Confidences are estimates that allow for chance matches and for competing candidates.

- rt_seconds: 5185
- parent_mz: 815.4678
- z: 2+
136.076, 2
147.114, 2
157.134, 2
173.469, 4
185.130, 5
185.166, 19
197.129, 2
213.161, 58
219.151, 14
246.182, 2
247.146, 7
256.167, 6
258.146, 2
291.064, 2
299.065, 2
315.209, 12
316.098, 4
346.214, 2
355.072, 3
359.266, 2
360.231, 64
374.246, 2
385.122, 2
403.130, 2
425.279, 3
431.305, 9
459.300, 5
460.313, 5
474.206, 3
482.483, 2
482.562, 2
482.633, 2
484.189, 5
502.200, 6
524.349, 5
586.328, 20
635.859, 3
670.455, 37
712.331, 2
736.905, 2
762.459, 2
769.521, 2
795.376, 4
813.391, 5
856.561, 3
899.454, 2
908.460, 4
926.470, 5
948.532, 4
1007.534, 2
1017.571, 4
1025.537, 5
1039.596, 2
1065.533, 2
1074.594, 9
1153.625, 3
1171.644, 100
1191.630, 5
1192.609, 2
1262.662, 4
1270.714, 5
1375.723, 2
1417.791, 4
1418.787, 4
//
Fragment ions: 147.114 y1, 185.166 a2, 197.129 internal VP, 213.161 b2, 219.151 internal VF-CO, 246.182 y2, 247.146 internal VF, 316.098 internal PGC(+58.01), 346.214 internal VFV, 359.266 y3, 360.231 b3, 403.130 internal PGC(+58.01)S, 425.279 internal PLTI, 431.305 a4, 459.300 b4, 460.313 y4, 502.200 internal PGC(+58.01)SV, 524.349 internal PLTIV, 586.328 y11(2+), 635.859 y12(2+), 670.455 y6, 769.521 y7, 856.561 y8, 1017.571 y9, 1074.594 y10, 1153.625 y11-H2O, 1171.644 y11, 1270.714 y12, 1417.791 y13, 1418.787 y13 13C
Best match: IVFVPGC(+58.01)SVPLTIVK (confident)
Mods: carboxymethylation on C7; Elemental formula: C77H128N16O20S; Calculated monoisotopic mass: 1628.9212 Da; Intensity explained: 79%; Backbone bonds with an ion: 12 of 14; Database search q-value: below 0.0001; Organism: Mus musculus; Precursor neutral mass: 1628.921 Da; Stretches of unproven order: I1-V2, P10-L11
Probable second peptide in the scan: LAALADQWQFLVQK, 2+, precursor 815.95. Ions: 185.130 b2, 256.167 b3, 762.459 y6, 948.532 y7, 1191.630 y9, 1262.662 y10

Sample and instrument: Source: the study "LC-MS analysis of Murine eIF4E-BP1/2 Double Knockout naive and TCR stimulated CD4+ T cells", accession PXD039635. The biological material was derived from Mus musculus. Experimental condition: material: CD4+ T cells. Proteolysis: trypsin. The mass spectrometer was Orbitrap Fusion.